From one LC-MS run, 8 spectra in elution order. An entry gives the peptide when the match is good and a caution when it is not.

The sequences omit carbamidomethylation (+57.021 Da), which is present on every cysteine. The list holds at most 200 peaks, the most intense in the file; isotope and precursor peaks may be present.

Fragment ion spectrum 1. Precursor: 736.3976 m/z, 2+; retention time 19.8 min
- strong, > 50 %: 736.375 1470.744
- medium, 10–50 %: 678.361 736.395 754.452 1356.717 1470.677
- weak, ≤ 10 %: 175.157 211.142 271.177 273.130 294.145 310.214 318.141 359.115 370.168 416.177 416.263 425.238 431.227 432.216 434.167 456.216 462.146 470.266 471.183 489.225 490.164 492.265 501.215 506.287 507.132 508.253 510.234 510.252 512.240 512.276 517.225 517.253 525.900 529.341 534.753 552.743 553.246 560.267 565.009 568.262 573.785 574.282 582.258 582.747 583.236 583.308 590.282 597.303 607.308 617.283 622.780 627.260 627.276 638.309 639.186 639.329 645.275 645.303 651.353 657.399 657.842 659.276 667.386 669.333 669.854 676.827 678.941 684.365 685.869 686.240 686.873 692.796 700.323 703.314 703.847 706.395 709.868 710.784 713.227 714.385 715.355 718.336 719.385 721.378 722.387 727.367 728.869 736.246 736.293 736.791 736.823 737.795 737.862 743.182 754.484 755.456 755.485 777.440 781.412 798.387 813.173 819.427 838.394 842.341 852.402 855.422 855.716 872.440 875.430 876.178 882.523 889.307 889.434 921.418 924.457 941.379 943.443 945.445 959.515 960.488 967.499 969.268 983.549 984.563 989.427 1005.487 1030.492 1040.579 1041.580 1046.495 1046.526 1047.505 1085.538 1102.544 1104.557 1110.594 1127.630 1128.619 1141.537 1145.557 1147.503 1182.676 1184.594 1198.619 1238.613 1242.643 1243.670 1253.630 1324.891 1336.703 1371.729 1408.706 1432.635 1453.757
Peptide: TKDSGTQPQLQIR
Probability correct: 85%
Next best: TKESGSQPQLQIR (confidence 5%)
The fragments do not clearly separate these candidates.
Error: +1.1 ppm
Bonds covered: 11 of 12
Peak annotations under the best match: 736.395 -> precursor^2+, 754.452 -> y6, 718.336 -> b7, 1242.643 -> y11, 882.523 -> y7, 416.263 -> y3, 685.869 -> y12^2+, 590.282 -> b6, 755.456 -> y6 M+1, 700.323 -> b7-H2O, 983.549 -> y8, 432.216 -> b4, 529.341 -> y4, 1040.579 -> y9, 1110.594 -> y10-NH3, 1184.594 -> b11, 489.225 -> b5, 1127.630 -> y10, 943.443 -> b9, 657.399 -> y5, 512.276 -> y9-NH3^2+, 271.177 -> y2-NH3

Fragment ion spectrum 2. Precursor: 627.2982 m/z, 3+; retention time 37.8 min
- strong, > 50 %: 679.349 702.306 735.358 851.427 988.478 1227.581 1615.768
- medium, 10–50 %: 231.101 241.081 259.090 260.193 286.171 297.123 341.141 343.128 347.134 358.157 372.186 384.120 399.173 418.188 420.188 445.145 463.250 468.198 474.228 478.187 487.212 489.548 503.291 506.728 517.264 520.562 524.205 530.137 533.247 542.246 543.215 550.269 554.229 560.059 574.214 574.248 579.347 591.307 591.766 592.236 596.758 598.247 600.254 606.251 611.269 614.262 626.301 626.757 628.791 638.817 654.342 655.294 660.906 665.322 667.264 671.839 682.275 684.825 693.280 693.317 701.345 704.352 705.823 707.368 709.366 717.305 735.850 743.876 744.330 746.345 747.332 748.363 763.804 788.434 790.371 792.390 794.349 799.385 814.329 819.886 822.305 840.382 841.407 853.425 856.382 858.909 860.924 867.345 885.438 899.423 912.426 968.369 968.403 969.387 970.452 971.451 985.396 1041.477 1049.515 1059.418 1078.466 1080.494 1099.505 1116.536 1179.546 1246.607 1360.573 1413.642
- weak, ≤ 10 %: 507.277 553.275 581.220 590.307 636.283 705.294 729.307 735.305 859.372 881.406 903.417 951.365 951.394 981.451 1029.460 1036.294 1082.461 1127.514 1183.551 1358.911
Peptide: YTEEIQQHFNSNEIK
Probability correct: 99%
Error: -1.1 ppm
Bonds covered: 12 of 14
Peak annotations: 988.478 -> y8, 1227.581 -> y10-NH3, 1615.768 -> y13, 679.349 -> y11^2+, 735.358 -> y12-NH3^2+, 851.427 -> y7, 799.385 -> y13-H2O^2+, 858.909 -> y14^2+, 704.352 -> y6, 260.193 -> y2, 506.728 -> b8-NH3^2+, 550.269 -> y9-NH3^2+, 747.332 -> b6-NH3, 1099.505 -> y9-NH3, 743.876 -> y12^2+, 503.291 -> y4, 746.345 -> b6-H2O, 971.451 -> y8-NH3, 1116.536 -> y9, 1360.573 -> b11-NH3, 970.452 -> y8-H2O, 399.173 -> internal HFN, 590.307 -> y5, 636.283 -> b5, 1029.460 -> b8

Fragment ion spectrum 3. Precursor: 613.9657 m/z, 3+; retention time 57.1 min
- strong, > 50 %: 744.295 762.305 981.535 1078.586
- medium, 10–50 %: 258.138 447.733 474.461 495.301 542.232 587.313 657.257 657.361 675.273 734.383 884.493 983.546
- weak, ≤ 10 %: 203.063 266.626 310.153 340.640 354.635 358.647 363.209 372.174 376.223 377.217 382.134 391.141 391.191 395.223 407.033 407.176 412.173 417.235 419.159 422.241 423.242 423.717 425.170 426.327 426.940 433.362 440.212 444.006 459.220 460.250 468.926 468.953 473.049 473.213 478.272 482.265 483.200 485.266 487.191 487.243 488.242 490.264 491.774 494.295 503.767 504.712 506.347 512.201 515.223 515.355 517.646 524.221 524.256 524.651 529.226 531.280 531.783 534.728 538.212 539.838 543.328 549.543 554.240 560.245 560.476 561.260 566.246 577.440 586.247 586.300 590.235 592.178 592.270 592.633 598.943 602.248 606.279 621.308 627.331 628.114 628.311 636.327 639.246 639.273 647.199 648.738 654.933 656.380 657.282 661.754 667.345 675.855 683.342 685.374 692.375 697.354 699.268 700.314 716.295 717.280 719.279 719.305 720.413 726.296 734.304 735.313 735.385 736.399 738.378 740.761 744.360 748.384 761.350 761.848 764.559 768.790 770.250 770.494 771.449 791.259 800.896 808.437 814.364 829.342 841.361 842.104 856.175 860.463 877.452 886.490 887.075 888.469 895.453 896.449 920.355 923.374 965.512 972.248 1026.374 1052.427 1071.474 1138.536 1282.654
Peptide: HFSSTDSPPNIYVFTK
Probability correct: 90%
Error: -4.7 ppm
Bonds covered: 8 of 15
Peak annotations: 1078.586 -> y9, 762.305 -> b7, 744.295 -> b7-H2O, 981.535 -> y8, 657.361 -> y5, 675.273 -> b6, 884.493 -> y7, 542.232 -> b5-H2O, 587.313 -> internal PNIYV, 734.383 -> internal PNIYVF, 657.257 -> b6-H2O, 422.241 -> internal PPNI, 531.783 -> y9-NH3^2+ M+1, 482.265 -> y8-H2O^2+, 531.280 -> y9-NH3^2+, 203.063 -> internal DS, 377.217 -> y3-H2O, 734.304 -> a7, 592.270 -> b11^2+, 423.242 -> internal PPNI M+1, 395.223 -> y3, 494.295 -> y4, 490.264 -> internal NIYV, 391.141 -> internal SSTD, 1052.427 -> b10-H2O, 376.223 -> internal IYV, 560.245 -> b5, 735.385 -> internal PNIYVF M+1

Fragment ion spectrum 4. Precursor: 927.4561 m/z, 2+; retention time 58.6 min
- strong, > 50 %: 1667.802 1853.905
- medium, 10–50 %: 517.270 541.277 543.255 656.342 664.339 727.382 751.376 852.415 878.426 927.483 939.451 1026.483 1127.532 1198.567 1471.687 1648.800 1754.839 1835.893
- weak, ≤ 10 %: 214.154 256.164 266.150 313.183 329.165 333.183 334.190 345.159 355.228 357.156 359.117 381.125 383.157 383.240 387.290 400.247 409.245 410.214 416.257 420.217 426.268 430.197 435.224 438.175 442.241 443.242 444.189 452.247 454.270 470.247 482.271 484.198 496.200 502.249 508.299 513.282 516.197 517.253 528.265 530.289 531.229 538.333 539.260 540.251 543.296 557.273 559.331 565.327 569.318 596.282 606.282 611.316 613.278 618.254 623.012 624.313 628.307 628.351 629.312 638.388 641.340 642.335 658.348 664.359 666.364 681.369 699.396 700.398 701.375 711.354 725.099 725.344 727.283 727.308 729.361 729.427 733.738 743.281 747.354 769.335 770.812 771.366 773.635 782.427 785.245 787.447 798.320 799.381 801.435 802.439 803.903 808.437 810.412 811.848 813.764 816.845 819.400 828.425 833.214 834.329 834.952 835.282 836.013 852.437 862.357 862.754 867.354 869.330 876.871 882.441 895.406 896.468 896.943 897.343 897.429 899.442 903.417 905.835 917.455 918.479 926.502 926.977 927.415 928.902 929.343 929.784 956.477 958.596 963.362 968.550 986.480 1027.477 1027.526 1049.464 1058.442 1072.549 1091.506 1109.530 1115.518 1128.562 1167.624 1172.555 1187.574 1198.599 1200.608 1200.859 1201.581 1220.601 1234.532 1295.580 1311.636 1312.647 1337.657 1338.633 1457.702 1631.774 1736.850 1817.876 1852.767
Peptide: VSPVCLATSSTSFPSGTR
Probability correct: 99%
Error: -0.7 ppm
Bonds covered: 14 of 17
Peak annotations: 1667.802 -> y16, 1853.905 -> precursor, 517.270 -> y5, 1127.532 -> y11, 1471.687 -> y14, 1198.567 -> y12, 1754.839 -> y17, 656.342 -> b6, 939.451 -> y9, 1026.483 -> y10, 727.382 -> b7, 541.277 -> internal PVCLA, 751.376 -> y7, 852.415 -> y8, 664.339 -> y6, 543.255 -> b5, 357.156 -> internal PVC, 1736.850 -> y17-H2O, 266.150 -> b3-H2O, 828.425 -> b8, 1172.555 -> b12-H2O, 628.351 -> a6, 1311.636 -> y13, 810.412 -> b8-H2O, 256.164 -> a3, 1337.657 -> b13, 333.183 -> y3, 444.189 -> internal SPVC, 1312.647 -> y13 M+1, 345.159 -> internal CLA, 1109.530 -> y11-H2O, 420.217 -> y4

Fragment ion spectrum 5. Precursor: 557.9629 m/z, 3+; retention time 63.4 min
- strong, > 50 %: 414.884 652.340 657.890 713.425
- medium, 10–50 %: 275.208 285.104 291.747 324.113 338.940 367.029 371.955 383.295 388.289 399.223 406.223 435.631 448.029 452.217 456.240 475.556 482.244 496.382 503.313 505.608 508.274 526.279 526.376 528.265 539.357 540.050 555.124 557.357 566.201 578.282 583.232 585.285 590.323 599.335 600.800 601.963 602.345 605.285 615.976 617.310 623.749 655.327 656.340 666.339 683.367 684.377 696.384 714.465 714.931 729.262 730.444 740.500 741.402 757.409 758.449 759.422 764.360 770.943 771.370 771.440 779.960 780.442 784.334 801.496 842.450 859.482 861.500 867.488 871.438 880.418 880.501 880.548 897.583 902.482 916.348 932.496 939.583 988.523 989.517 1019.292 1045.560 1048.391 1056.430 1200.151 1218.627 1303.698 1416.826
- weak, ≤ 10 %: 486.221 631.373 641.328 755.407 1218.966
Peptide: GTPLSEVEENLDLKK
Probability correct: 99%
Error: -3.5 ppm
Bonds covered: 10 of 14
Peak annotations: 713.425 -> y6-NH3, 652.340 -> y11^2+, 757.409 -> y13^2+, 275.208 -> y2, 503.313 -> y4, 730.444 -> y6, 585.285 -> b6, 456.240 -> b5, 655.327 -> internal PLSEVE, 399.223 -> internal TPLS, 988.523 -> y8, 859.482 -> y7, 666.339 -> b7-H2O, 842.450 -> y7-NH3, 388.289 -> y3, 486.221 -> internal EENL

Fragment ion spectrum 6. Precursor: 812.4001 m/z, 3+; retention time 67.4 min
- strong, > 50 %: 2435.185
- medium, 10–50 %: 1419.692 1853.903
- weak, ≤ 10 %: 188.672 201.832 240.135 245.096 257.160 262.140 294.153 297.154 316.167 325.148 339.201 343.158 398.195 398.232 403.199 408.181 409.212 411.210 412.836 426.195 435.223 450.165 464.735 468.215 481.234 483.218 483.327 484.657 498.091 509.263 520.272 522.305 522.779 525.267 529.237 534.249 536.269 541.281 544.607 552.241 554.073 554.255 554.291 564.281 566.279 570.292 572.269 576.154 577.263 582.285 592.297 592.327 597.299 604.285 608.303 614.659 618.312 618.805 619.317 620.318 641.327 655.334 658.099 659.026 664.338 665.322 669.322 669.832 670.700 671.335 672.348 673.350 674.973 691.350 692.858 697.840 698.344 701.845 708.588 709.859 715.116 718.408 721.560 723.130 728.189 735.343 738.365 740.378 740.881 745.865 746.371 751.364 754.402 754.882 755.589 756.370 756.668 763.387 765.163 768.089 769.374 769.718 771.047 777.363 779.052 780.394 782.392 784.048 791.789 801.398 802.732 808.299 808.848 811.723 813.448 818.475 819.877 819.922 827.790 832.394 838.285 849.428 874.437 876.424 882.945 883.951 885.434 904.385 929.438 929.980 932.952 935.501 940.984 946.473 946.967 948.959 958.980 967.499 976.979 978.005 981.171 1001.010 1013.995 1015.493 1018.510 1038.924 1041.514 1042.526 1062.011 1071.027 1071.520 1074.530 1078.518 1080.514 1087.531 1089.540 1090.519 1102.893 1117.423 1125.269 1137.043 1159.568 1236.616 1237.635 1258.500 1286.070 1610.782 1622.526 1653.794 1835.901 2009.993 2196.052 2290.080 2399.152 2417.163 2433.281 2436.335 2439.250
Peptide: [Gln->pyro-Glu]-QKGEGVSLYAPSHGLQEVYFDK
Probability correct: 90%
Error: -0.8 ppm
Bonds covered: 15 of 21
Peak annotations: 2435.185 -> precursor, 1853.903 -> y16, 1419.692 -> y12, 2196.052 -> y20, 1653.794 -> y14, 2009.993 -> y18, 745.865 -> y13^2+, 746.371 -> y13^2+ M+1, 426.195 -> b4, 564.281 -> b6-H2O, 582.285 -> b6, 554.291 -> a6, 782.392 -> b8, 1835.901 -> y16-H2O, 882.945 -> b17^2+, 669.322 -> b7, 572.269 -> y4, 297.154 -> b3, 409.212 -> y3, 754.402 -> a8, 1089.540 -> y20-H2O^2+, 620.318 -> internal PSHGLQ, 240.135 -> b2, 262.140 -> y2, 618.312 -> y10^2+, 435.223 -> internal SLYA, 671.335 -> y5, 483.218 -> b5, 1078.518 -> b20-H2O^2+, 1041.514 -> y8, 1087.531 -> b20^2+, 343.158 -> internal GEGV, 641.327 -> a7, 554.255 -> y4-H2O, 1042.526 -> y8 M+1, 1013.995 -> b19^2+, 701.845 -> y12-NH3^2+, 408.181 -> b4-H2O, 697.840 -> b14^2+, 976.979 -> y17^2+, 1080.514 -> y9-H2O

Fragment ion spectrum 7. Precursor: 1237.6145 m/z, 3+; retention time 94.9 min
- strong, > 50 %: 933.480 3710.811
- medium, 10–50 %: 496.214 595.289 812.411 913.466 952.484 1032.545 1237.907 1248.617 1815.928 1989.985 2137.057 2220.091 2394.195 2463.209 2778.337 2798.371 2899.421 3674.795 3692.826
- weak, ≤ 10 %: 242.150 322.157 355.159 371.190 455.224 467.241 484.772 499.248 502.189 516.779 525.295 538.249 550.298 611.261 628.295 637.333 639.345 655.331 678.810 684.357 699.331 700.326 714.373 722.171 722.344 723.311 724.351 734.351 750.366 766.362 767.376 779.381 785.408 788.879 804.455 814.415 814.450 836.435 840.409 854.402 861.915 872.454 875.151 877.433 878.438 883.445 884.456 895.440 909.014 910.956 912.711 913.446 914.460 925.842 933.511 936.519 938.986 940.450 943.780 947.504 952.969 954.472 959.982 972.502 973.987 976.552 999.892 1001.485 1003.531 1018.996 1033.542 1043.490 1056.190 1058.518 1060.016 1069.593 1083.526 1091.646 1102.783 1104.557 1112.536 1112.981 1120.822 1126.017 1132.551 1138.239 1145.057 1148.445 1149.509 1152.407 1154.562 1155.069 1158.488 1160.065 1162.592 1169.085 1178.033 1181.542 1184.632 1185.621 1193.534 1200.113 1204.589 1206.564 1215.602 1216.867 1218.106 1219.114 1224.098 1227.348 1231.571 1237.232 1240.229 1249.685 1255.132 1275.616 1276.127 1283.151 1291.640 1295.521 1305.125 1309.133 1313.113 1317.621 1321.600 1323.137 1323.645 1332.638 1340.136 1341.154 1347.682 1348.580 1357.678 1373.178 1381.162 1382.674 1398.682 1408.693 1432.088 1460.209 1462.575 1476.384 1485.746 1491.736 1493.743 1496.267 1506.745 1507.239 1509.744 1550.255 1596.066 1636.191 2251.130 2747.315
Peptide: QELQEALTSM[Oxidation]GLGSLFSSPNLSGVSEVPLQVSSM[Oxidation]R
Probability correct: 90%
Error: +1.0 ppm
Bonds covered: 20 of 34
Peak annotations: 3710.811 -> precursor, 933.480 -> y8, 2463.209 -> b24, 2778.337 -> b27, 2137.057 -> y20, 2899.421 -> y28, 1815.928 -> y17, 1989.985 -> y19, 496.214 -> y4, 2394.195 -> y23, 595.289 -> y5, 1248.617 -> y11, 2220.091 -> b21, 1032.545 -> y9, 2798.371 -> y27, 812.411 -> b7, 913.466 -> b8, 1491.736 -> y14, 467.241 -> y8^2+, 516.779 -> y9^2+, 1317.621 -> b12, 699.331 -> b6, 1347.682 -> y12, 1033.542 -> y9 M+1, 242.150 -> internal LQ, 895.440 -> b8-H2O, 1160.065 -> y22-H2O^2+, 499.248 -> b4, 611.261 -> b5-NH3, 1060.016 -> y20-H2O^2+, 1169.085 -> y22^2+, 371.190 -> b3, 836.435 -> y7, 1184.632 -> y11-CH4SO, 628.295 -> b5, 1231.571 -> y11-NH3, 1507.239 -> y29^2+ M+1, 322.157 -> y2, 1083.526 -> b10-CH4SO, 1506.745 -> y29^2+

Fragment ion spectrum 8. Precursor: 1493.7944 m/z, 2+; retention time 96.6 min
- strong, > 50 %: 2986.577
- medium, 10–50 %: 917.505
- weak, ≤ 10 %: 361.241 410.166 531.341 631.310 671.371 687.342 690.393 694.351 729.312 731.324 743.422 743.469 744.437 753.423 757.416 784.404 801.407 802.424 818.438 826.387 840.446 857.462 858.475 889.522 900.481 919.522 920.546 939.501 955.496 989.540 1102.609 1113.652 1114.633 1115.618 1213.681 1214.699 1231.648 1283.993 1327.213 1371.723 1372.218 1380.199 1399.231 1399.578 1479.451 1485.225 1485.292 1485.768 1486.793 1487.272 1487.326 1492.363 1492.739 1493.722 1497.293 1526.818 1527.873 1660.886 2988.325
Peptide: VFSLNSGLVPVTDTINVEIMNPDGITLK
Probability correct: 60%
Next best: another sequence or form (confidence 40%)
Peak annotations: 2986.577 -> precursor, 917.505 -> b9, 818.438 -> b8, 900.481 -> b9-NH3, 361.241 -> y3, 743.422 -> y7, 1214.699 -> b12, 631.310 -> b6-NH3, 840.446 -> y8-NH3, 857.462 -> y8, 1526.818 -> b15-NH3, 687.342 -> b7-H2O, 801.407 -> b8-NH3, 1327.213 -> y25^2+, 531.341 -> y5, 1485.292 -> precursor-NH3^2+

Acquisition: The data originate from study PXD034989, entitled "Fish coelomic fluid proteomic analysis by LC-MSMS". Enzymatic digestion was performed using trypsin. MS instrument: timsTOF Pro.